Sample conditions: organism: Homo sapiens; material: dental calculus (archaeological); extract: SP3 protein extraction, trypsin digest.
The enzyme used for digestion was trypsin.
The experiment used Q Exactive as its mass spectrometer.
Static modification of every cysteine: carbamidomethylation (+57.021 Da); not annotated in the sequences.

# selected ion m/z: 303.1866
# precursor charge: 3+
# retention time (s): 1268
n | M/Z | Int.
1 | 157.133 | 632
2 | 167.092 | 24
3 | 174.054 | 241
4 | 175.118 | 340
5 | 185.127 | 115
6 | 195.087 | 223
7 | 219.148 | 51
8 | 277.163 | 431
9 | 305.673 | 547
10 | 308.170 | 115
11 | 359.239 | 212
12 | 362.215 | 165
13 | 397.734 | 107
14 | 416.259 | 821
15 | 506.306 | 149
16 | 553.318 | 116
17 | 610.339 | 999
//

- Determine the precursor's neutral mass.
  M = (m/z − 1.00728) × 3 = 906.538 Da.

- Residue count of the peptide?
  8 residues.

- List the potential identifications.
  IAIGHIQR (almost certain, 99%)

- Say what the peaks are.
  157.13: a(2) | 167.09: int(GH-CO) | 175.12: y(1) | 185.13: b(2) | 195.09: int(GH) | 277.16: y(4)²⁺ | 305.67: y(5)²⁺ | 308.17: int(IGH) | 362.22: y(6)²⁺ | 397.73: y(7)²⁺ | 416.26: y(3) | 553.32: y(4) | 610.34: y(5)